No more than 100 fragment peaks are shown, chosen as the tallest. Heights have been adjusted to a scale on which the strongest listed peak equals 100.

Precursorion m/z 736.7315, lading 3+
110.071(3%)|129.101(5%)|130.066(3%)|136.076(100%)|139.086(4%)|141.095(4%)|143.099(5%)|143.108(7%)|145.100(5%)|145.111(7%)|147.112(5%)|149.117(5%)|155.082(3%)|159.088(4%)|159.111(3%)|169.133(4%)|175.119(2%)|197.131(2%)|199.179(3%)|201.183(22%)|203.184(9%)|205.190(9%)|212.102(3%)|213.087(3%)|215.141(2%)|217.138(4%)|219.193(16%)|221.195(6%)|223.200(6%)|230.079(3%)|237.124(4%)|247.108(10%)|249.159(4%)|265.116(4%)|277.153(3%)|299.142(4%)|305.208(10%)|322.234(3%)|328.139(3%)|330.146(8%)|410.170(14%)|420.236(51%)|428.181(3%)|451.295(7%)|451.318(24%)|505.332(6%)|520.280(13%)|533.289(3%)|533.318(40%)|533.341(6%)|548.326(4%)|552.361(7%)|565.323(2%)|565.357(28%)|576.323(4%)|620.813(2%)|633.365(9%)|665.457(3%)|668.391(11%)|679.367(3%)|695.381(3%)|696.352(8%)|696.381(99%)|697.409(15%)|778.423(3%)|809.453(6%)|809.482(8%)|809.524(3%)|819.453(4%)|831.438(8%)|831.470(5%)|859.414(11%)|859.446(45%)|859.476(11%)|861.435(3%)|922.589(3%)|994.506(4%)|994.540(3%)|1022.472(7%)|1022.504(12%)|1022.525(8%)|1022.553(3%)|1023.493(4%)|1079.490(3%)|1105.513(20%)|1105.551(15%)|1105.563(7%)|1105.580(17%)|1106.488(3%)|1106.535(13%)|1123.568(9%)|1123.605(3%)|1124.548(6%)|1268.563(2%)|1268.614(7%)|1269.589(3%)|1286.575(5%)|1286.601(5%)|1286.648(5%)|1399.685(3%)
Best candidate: (itraq8)-DIYYYTYLIMNK(itraq8)
ID confidence: 99%
Elemental formula: C91[13C]14H158N20[15N]2O27S
Calculated mass: 2207.1798 Da
Explained intensity: 55%
Bonds covered: 10 of 11
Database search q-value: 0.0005
Taxon: Felis catus
Precursor neutral mass: 2207.173 Da
Order not fixed by the main ion series: I9-M10
Fragment annotation: 136.08 Imm-Y, 237.12 int. YT-28, 247.11 int. YT-18, 249.16 int. IY-28, 265.12 int. YT, 277.15 int. IY, 305.21 tag ion, 410.17 int. YYT-18, 420.24 b1, 428.18 int. YYT, 451.32 y1, 505.33 a2, 533.32 b2, 548.33 y2-17, 565.36 y2, 668.39 a3, 679.37 y3-17, 696.38 b3, 809.48 y4, 859.45 b4, 994.51 a5, 1022.50 b5, 1105.55 b6-18, 1123.57 b6, 1268.61 b7-18, 1286.60 b7, 1399.69 b8

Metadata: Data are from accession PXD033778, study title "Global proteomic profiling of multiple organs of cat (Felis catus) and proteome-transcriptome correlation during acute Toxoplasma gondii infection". The sample was taken from Felis catus. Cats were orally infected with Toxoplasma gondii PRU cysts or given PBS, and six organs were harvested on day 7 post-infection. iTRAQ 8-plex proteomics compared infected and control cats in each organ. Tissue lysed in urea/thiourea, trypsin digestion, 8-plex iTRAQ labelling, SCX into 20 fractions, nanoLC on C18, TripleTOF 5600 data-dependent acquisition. Sample conditions: time: 7 days post-infection. Digested with trypsin. MS/MS acquired on TripleTOF 5600.